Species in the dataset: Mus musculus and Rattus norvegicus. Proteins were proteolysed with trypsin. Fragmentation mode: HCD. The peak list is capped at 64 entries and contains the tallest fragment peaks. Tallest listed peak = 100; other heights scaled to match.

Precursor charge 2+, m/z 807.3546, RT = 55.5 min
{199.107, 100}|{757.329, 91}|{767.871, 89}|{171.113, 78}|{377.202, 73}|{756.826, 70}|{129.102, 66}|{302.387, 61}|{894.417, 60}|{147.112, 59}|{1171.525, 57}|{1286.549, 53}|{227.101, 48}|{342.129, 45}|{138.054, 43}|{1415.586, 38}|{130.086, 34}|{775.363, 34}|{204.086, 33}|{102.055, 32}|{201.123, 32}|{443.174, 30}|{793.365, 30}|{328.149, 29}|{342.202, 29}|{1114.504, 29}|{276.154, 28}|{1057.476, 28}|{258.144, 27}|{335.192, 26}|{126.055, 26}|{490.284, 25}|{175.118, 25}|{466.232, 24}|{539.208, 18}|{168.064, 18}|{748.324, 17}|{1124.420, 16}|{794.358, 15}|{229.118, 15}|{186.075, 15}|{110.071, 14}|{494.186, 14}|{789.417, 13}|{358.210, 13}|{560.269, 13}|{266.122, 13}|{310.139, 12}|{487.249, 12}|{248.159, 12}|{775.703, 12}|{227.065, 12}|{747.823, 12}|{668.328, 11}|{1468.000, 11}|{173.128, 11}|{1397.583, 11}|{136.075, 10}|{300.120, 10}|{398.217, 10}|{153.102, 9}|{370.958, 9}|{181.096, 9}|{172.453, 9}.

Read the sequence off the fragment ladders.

For the precursor at m/z 807.3546 in charge state 2+, the neutral mass is 1612.695 Da.

With water plus a proton (19.018) as the starting point, the y ladder from the C-terminus reads:
y1 147.112: +128.094 = K
y2 276.154: +129.042 = E
y3 377.202: +101.048 = T
y4 490.284: +113.082 = L/I
y(n) 793.365: +303.081 = a gap that this step does not resolve
y(n) 894.417: +101.052 = T
y(n) 1057.476: +163.059 = Y
y(n) 1114.504: +57.028 = G
y(n) 1171.525: +57.021 = G
y(n) 1286.549: +115.024 = D
y(n) 1415.586: +129.037 = E
Final y -> MH+: 198.12 = a gap consistent with P + T

From a start of one proton (1.007), the b ions read from the N-terminal end:
b2 199.107: +198.100 = a gap consistent with P + T
b3 328.149: +129.042 = E
b4 443.174: +115.025 = D
b(n) 1124.420: +681.246 = a gap that this step does not resolve

Combined: [198.100 Da]EDGGYT[303.081 Da]LTEK. These steps give only the mass of each gap. Each L may be isoleucine.

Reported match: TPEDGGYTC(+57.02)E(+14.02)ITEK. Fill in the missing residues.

198.100 = TP (calculated 198.100)
303.081 = C(+57.02)E(+14.02) (calculated 303.089)
Peptide mass: 1612.693 Da (calculated).

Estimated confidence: 90%
Assigned peaks: 147.112 is y1, 276.154 is y2, 377.202 is y3, 490.284 is y4, 793.365 is y6, 894.417 is y7, 1057.476 is y8, 1114.504 is y9, 1171.525 is y10, 1286.549 is y11, 1415.586 is y12, 756.826 is y13++, 199.107 is b2, 328.149 is b3, 443.174 is b4, 1124.420 is b10, 129.102 is y1-H2O, 130.086 is y1-NH3, 258.144 is y2-H2O, 775.363 is y6-H2O, 1397.583 is y12-H2O, 747.823 is y13-H2O++, 181.096 is b2-H2O, 310.139 is b3-H2O, 539.208 is b6-H2O, 171.113 is a2, 227.101 is int PE, 342.129 is int PED, 102.055 is imm E, 136.075 is imm Y, 748.324 is y13-H2O++ isotope, 757.329 is y13++ isotope, 794.358 is y6 isotope